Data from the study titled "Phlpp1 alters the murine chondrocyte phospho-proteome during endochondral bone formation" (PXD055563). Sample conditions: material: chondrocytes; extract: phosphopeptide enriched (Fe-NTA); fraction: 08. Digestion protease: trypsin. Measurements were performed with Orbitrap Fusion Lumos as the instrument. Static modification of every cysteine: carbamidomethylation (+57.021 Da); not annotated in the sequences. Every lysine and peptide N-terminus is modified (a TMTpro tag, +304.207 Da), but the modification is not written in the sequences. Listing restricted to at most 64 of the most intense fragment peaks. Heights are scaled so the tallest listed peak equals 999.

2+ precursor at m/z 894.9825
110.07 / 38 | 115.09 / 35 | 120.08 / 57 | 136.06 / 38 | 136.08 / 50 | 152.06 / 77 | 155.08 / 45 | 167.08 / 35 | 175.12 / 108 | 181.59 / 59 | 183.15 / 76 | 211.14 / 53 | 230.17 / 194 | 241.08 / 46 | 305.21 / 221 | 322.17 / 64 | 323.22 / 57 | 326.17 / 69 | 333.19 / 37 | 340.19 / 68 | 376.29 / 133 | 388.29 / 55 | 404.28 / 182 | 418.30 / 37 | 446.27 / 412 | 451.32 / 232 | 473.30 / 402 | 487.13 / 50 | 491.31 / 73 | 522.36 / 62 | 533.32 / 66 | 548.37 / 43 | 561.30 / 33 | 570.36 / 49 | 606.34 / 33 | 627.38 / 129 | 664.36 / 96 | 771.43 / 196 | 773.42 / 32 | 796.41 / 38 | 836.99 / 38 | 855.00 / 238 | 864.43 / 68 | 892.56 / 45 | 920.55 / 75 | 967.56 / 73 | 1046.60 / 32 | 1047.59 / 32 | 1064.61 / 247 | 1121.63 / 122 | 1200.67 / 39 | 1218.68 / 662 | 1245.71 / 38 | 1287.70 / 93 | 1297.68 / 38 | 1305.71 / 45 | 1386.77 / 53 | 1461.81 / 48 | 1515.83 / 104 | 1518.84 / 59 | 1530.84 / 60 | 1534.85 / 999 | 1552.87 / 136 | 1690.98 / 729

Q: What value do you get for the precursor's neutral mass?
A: Take the m/z, subtract 1.00728, multiply what remains by 2, and you get 1787.950 Da.

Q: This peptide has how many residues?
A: Residues: 14.

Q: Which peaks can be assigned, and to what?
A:
y1 175.12
y3 333.19
y4 446.27
y5 561.30
y7 771.43
y9 967.56
y10 1064.61
y11 1121.63
y12 1218.68
b1 404.28
y10-H2O 1046.60
y10-NH3 1047.59
y12-H2O 1200.67
y13-H3PO4 1287.70
b2-H3PO4 473.30
b3-H3PO4 570.36
b4-H3PO4 627.38
b7-H3PO4 920.55
b10-H3PO4 1245.71
a1 376.29
PLD internal 326.17
whole tag 305.21

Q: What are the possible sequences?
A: VS(+79.97)PGPPVPLDIASR (confidence 99%)